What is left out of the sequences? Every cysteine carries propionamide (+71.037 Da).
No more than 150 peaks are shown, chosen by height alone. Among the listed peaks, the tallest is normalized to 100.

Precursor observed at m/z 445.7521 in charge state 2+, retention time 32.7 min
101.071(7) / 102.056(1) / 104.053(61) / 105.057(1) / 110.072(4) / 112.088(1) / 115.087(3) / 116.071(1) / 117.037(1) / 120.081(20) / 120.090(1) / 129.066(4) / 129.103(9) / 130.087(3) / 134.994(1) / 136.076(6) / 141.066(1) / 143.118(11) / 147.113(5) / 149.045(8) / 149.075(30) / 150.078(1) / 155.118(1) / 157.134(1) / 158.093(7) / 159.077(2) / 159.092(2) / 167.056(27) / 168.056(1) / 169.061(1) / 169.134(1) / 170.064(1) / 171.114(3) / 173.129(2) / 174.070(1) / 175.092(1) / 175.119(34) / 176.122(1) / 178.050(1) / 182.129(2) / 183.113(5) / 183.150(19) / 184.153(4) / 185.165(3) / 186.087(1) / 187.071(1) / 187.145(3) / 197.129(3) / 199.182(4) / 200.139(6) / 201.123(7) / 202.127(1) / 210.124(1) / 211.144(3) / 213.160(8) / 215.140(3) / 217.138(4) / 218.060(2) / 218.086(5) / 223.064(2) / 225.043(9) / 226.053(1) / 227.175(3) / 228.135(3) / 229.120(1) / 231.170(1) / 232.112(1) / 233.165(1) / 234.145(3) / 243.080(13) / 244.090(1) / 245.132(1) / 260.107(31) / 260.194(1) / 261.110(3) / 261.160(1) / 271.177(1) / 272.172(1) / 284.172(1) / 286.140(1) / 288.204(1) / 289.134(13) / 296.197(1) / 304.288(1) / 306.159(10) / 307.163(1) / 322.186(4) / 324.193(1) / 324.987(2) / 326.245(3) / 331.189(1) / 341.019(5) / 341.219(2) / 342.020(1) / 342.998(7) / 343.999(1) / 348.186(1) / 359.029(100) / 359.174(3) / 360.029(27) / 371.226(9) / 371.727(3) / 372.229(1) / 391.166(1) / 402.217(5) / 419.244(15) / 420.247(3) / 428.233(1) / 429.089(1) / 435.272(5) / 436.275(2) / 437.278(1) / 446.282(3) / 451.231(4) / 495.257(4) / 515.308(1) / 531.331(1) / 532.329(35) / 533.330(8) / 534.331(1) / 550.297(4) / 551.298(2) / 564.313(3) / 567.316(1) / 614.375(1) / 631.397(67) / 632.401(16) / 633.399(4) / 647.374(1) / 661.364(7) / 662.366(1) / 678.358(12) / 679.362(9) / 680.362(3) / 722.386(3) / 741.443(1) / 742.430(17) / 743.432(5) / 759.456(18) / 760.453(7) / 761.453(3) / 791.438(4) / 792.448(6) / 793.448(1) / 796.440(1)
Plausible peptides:
1. MQVLIMR	confident, 99%
PTMs: none
Chemical formula: C38H71N11O9S2
Matched intensity: 47%
Backbone bonds with an ion: 6 of 6
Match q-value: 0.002
Neutral mass: 889.490 Da
Order taken from the database: none
Interpreted peaks: y1 175.119; y2 306.159; y3 419.244; y4 532.329; y5 631.397; y6 759.456; b2 260.107; b3 359.174; y1-NH3 158.093; y2-NH3 289.134; y3-NH3 402.217; y5-NH3 614.375; y6-NH3 742.430; b2-NH3 243.080; a2 232.112; internal-VL-CO 185.165; internal-LI-CO 199.182; internal-QV-CO 200.139; internal-VL 213.160; internal-IM-CO 217.138; internal-LI 227.175; internal-QV 228.135; internal-IM 245.132; internal-VLI 326.245; internal-QVL 341.219; immonium Q 101.071; immonium M 104.053; immonium R-NH3 112.088; immonium M M+1 105.057; y1 M+1 176.122; b2 M+1 261.110; y2 M+1 307.163; y3 M+1 420.247; y4 M+1 533.330; y4 M+2 534.331; y5 M+1 632.401; y5 M+2 633.399; y6-NH3 M+1 743.432; y6 M+1 760.453; y6 M+2 761.453

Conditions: Digestion: trypsin. The mass spectrometer was Q Exactive.